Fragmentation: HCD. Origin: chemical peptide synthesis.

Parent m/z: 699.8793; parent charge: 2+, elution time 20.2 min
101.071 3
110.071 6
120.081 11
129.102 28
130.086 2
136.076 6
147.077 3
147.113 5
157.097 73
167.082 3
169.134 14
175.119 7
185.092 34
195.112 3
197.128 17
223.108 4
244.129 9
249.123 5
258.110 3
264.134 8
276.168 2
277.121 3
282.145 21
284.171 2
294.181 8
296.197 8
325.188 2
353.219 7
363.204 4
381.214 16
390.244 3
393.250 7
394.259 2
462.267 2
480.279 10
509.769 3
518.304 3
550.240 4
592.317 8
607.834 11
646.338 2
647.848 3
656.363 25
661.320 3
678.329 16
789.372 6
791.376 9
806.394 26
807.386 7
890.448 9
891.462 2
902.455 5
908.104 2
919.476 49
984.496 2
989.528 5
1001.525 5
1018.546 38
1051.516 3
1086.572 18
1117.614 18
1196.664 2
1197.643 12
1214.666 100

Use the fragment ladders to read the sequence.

For the precursor at m/z 699.8793 in charge state 2+, the neutral mass is 1397.744 Da.

y ions read from the C-terminal end; the starting point is water plus a proton (19.018):
y1 147.113: +128.095 = K
y3 390.244: +243.131 = possibly D + K, or R + S
y4 518.304: +128.060 = Q
y5 678.329: +160.025 = C(+57.02)
y6 806.394: +128.065 = Q
y7 919.476: +113.082 = L/I
y8 1018.546: +99.070 = V
y9 1117.614: +99.068 = V
y10 1214.666: +97.052 = P
Last y ion to whole peptide (MH+): 184.09 = possibly P + S

b series from the N-terminal end, starting value H+ (1.007):
b2 185.092: +184.085 = possibly P + S
b3 282.145: +97.053 = P
b4 381.214: +99.069 = V
b5 480.279: +99.065 = V

Together the steps give <gap 184.085>PVVLQC(+57.02)Q<gap 243.131>K, with each open stretch written as its mass. Read L as L or I.

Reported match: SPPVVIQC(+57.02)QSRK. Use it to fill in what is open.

184.085 = SP (calculated 184.085)
243.131 = SR (calculated 243.133)
Its calculated mass is 1397.745 Da, and the precursor gives 1397.744.

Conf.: 99%
Ion assignments: [(101.071, "imm Q"), (129.102, "y1-H2O"), (130.086, "y1-NH3"), (147.113, "y1"), (157.097, "a2"), (167.082, "b2-H2O"), (169.134, "internal-PV-CO"), (185.092, "b2"), (195.112, "internal-PP"), (197.128, "internal-PV"), (264.134, "b3-H2O"), (282.145, "b3"), (294.181, "internal-PPV"), (296.197, "internal-PVV"), (353.219, "a4"), (363.204, "b4-H2O"), (381.214, "b4"), (390.244, "y3"), (393.250, "internal-PPVV"), (462.267, "b5-H2O"), (480.279, "b5"), (518.304, "y4"), (607.834, "y10++"), (647.848, "y11-NH3++"), (656.363, "y11++"), (678.329, "y5"), (789.372, "y6-NH3"), (806.394, "y6"), (902.455, "y7-NH3"), (919.476, "y7"), (1001.525, "y8-NH3"), (1018.546, "y8"), (1117.614, "y9"), (1196.664, "y10-H2O"), (1197.643, "y10-NH3"), (1214.666, "y10")]